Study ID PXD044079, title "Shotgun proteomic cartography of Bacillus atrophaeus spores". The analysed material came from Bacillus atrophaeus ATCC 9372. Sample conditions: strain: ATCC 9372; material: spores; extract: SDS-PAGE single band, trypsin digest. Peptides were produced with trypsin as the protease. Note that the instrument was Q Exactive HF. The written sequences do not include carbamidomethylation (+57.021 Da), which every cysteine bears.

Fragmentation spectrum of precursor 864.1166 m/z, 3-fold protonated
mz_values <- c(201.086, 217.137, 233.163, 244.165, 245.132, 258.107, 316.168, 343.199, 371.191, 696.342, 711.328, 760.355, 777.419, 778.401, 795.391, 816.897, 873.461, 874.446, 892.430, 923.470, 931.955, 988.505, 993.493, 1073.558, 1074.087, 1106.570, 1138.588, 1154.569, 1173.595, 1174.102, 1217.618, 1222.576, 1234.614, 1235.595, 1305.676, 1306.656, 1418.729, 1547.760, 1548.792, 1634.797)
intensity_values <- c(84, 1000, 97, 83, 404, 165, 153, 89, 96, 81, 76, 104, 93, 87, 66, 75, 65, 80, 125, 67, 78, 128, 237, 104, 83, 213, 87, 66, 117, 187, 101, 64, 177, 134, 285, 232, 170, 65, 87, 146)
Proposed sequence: MIAEGILDLSELAQLTDEEIMKK [0.99]
PTMs: none | Monoisotopic mass: 2589.3281 Da | Share of listed intensity explained: 74% | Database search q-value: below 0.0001 | Source protein: DNA-3-methyladenine glycosylase II (BATR1942_01615, A0ABM5LU09) | Measured neutral mass: 2589.328 Da
Labelled peaks:
mz,ion
201.086,int. AE
217.137,a2
245.132,b2
258.107,int. AEG
316.168,b3
371.191,int. IAEG
777.419,y6
874.446,y15++
892.430,y7
923.470,y16-NH3++
931.955,y16++
988.505,y17++
993.493,y8
1073.558,y19++
1106.570,y9
1154.569,b11-H2O
1173.595,y21++
1174.102,y21++ M+1
1217.618,y10-NH3
1234.614,y10
1305.676,y11
1418.729,y12
1547.760,y13
1634.797,y14